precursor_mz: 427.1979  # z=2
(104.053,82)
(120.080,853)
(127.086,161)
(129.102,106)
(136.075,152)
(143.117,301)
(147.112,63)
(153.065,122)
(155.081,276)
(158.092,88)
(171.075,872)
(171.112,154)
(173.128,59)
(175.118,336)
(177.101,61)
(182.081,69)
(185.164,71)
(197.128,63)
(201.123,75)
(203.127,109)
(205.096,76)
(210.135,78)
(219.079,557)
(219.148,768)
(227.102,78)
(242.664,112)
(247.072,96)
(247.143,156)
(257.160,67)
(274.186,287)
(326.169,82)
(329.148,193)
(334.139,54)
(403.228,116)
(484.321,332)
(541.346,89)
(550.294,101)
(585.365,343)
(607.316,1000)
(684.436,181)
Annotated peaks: 175.118 [y1]; 274.186 [y2]; 403.228 [y3]; 550.294 [y4]; 607.316 [y5]; 247.072 [b2]; 158.092 [y1-NH3]; 257.160 [y2-NH3]; 219.079 [a2]; 177.101 [int(GF-CO)]; 205.096 [int(GF)]; 334.139 [int(GFE)]; 104.053 [imm M]; 120.080 [imm F]
Proposed peptides:
1) DMGFEVR | confident, 99%
Mods: none; Elemental formula: C36H56N10O12S; Precursor error: +1.5 ppm; Matched intensity: 43%; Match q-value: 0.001; Measured neutral mass: 852.381 Da; Order not fixed by the main ion series: D1-M2

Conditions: The digest was prepared with trypsin. Data acquired on Q Exactive HF-X.